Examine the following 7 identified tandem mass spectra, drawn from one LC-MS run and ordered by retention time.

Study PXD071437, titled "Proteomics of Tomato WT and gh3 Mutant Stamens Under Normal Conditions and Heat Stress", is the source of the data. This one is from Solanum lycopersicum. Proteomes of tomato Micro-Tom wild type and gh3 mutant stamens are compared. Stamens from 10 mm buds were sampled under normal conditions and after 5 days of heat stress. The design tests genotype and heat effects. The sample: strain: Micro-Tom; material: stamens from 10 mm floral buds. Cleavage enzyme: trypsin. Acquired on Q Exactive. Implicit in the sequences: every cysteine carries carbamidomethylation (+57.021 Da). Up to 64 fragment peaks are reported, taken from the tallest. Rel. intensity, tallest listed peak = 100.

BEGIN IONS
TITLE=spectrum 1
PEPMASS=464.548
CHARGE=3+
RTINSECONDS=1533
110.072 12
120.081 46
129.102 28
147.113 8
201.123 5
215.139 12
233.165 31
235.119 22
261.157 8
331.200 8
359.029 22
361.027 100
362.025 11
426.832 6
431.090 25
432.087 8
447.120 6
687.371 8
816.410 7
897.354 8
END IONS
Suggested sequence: FIPHSEGM[Oxidation]SENK - 0.90
Calculated mass: 1390.6187 Da
Share of listed intensity explained: 37%
Protein match: Uncharacterized protein (A0A3Q7FP33)
Peaks accounted for: y(1) (147.113), y(8) (897.354), b(2) (261.157), y(1)-H2O (129.102), a(2) (233.165), Imm-H (110.072), Imm-F (120.081)

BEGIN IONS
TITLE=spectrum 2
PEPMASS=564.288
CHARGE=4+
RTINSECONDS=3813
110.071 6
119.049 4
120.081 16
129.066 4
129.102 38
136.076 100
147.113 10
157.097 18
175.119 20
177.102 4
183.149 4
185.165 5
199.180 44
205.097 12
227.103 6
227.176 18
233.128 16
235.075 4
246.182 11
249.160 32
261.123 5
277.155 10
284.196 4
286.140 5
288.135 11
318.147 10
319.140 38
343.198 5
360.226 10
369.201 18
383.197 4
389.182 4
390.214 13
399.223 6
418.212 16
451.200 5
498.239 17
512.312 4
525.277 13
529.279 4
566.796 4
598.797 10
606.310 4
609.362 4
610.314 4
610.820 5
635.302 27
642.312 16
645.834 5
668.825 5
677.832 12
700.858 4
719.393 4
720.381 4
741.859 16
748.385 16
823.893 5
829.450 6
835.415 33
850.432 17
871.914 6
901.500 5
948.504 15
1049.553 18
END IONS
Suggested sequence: IIGVEPYGAASM[Oxidation]TLSLHEGHR - 0.99
Calculated mass: 2253.1212 Da
Share of listed intensity explained: 71%
Protein match: Threonine dehydratase 2 biosynthetic, chloroplastic (TD2, P25306)
Peaks accounted for: y(1) (175.119), y(3) (369.201), y(4) (498.239), y(5) (635.302), y(6) (748.385), y(7) (835.415), y(7)++ (418.212), y(8) (948.504), y(9) (1049.553), y(9)++ (525.277), y(10)++ (598.797), y(11)++ (642.312), y(12)++ (677.832), y(14)++ (741.859), y(16)++ (871.914), b(2) (227.176), b(3) (284.196), b(5) (512.312), b(6) (609.362), b(8) (829.450), y(10)-CH4SO++ (566.796), y(11)-CH4SO++ (610.314), y(12)-CH4SO++ (645.834), y(12)-H2O++ (668.825), a(2) (199.180), internal GA (129.066), internal GV-CO (129.102), internal GV (157.097), internal EP (227.103), internal PY-CO (233.128), internal SM[Oxidation] (235.075), internal PY (261.123), internal GVE (286.140), internal PYG (318.147), internal PYGA (389.182), internal IGVE (399.223), Imm-H (110.071), Imm-Y (136.076), y(11)-CH4SO++ isotope (610.820)

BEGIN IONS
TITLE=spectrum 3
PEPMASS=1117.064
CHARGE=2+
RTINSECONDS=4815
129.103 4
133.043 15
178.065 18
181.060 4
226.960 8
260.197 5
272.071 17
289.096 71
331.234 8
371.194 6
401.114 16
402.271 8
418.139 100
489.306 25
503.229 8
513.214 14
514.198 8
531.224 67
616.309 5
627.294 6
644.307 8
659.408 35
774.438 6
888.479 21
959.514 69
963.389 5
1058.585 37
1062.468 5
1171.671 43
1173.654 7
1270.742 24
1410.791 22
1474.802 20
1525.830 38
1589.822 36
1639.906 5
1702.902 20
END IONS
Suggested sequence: CQELIDGM[Oxidation]VLVANDGISAAIK - 0.99
Calculated mass: 2232.1130 Da
Share of listed intensity explained: 94%
Protein match: Threonine dehydratase 2 biosynthetic, chloroplastic (TD2, P25306)
Peaks accounted for: y(2) (260.197), y(3) (331.234), y(4) (402.271), y(5) (489.306), y(7) (659.408), y(8) (774.438), y(9) (888.479), y(10) (959.514), y(11) (1058.585), y(12) (1171.671), y(13) (1270.742), y(15) (1474.802), y(16) (1589.822), y(17) (1702.902), b(2) (289.096), b(3) (418.139), b(4) (531.224), b(5) (644.307), b(8) (963.389), b(9) (1062.468), y(1)-H2O (129.103), y(15)-CH4SO (1410.791), y(16)-CH4SO (1525.830), b(2)-NH3 (272.071), b(3)-NH3 (401.114), b(4)-H2O (513.214), b(4)-NH3 (514.198), a(1) (133.043), a(4) (503.229), a(5) (616.309), internal QEL (371.194)

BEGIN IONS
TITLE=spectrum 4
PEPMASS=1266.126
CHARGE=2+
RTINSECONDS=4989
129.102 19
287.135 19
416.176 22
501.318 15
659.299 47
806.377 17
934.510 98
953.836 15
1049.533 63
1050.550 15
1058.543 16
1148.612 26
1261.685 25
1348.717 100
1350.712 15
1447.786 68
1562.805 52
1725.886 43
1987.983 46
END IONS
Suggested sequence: TNAEKDFYDVSLVDGYNVGIGVR - 0.99
Calculated mass: 2530.2340 Da
Share of listed intensity explained: 91%
Protein match: Pathogenesis-related protein 5-like (A0A3Q7H2L1)
Peaks accounted for: y(5) (501.318), y(9) (934.510), y(10) (1049.533), y(11) (1148.612), y(12) (1261.685), y(13) (1348.717), y(14) (1447.786), y(15) (1562.805), y(16) (1725.886), y(18) (1987.983), y(19)++ (1058.543), b(3) (287.135), b(4) (416.176), b(6) (659.299), b(7) (806.377)

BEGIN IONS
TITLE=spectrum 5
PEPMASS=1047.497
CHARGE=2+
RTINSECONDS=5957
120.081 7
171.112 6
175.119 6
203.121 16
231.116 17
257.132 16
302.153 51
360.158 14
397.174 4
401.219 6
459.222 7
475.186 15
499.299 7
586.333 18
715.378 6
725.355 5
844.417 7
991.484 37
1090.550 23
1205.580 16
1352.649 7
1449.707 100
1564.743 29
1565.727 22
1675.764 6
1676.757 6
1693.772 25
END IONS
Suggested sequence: GIMVEDPFDVFEESPQVR - 0.99
Calculated mass: 2092.9776 Da
Share of listed intensity explained: 91%
Protein match: AGO4A (AGO4A, K4AT92)
Peaks accounted for: y(1) (175.119), y(4) (499.299), y(5) (586.333), y(6) (715.378), y(7) (844.417), y(8) (991.484), y(9) (1090.550), y(10) (1205.580), y(11) (1352.649), y(12) (1449.707), y(12)++ (725.355), y(13) (1564.743), y(14) (1693.772), b(2) (171.112), b(3) (302.153), b(4) (401.219), y(14)-H2O (1675.764), y(14)-NH3 (1676.757), internal MV-CO (203.121), internal MV (231.116), internal MVE (360.158), internal PFDV (459.222), internal MVED (475.186), Imm-F (120.081)

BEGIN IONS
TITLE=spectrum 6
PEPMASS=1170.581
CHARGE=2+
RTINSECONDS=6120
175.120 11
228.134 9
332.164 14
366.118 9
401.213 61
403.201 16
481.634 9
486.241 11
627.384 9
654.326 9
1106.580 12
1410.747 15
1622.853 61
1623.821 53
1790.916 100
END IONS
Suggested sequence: ALM[Oxidation]AM[Oxidation]PAPDYSLCLFLIPER - 0.90
Calculated mass: 2339.1364 Da
Share of listed intensity explained: 64%
Protein match: Eukaryotic translation initiation factor 3 subunit K (LOC101266955, A0A3Q7I640)
Peaks accounted for: y(1) (175.120), y(3) (401.213), y(5) (627.384), y(11) (1410.747), y(15) (1790.916), b(3) (332.164), b(4) (403.201), b(5)-CH4SO (486.241), b(7)-CH4SO (654.326), internal M[Oxidation]AM[Oxidation] (366.118)

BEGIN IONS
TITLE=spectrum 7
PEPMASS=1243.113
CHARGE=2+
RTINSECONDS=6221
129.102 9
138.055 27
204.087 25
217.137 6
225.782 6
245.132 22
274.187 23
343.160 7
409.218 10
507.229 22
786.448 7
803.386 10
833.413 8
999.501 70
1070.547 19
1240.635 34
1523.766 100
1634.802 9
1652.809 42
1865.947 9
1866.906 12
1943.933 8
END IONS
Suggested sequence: MLFDINVEPADGLAPVWNNDVR - 0.90
Calculated mass: 2484.2107 Da
Share of listed intensity explained: 78%
Protein match: oligopeptidase A (LOC101254150, A0A3Q7FYP5)
Peaks accounted for: y(2) (274.187), y(6) (803.386), y(8) (999.501), y(9) (1070.547), y(11) (1240.635), y(14) (1523.766), y(15) (1652.809), y(17) (1865.947), b(2) (245.132), b(4) (507.229), b(7) (833.413), y(15)-H2O (1634.802), a(2) (217.137), internal DIN (343.160)